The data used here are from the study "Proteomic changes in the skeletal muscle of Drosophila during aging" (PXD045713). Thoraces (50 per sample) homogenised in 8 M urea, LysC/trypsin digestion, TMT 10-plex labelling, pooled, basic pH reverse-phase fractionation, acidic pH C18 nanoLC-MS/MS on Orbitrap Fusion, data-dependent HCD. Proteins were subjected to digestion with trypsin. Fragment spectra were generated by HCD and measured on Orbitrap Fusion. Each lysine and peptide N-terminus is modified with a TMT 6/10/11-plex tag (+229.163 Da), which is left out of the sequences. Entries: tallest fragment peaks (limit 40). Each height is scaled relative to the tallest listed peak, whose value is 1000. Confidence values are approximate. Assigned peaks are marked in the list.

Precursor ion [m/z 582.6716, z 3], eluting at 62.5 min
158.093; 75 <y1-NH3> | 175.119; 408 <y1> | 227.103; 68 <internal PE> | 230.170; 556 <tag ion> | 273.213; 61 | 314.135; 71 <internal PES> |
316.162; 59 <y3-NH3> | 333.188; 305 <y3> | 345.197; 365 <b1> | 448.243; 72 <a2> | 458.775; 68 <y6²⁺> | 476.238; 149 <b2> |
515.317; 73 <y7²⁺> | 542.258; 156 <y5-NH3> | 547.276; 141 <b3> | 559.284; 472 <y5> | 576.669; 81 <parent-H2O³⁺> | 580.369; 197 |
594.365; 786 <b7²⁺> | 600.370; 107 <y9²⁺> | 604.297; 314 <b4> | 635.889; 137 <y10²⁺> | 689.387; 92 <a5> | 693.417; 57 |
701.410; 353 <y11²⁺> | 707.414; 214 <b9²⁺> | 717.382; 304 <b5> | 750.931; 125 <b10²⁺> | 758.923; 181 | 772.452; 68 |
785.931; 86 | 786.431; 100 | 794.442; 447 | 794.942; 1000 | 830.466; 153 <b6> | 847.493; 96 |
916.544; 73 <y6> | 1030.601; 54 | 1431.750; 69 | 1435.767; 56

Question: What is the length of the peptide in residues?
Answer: 12 amino acid residues.

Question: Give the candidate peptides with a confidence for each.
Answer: DMAGLLKPESAR
Chance of being right: 0.99

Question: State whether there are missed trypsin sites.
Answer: No.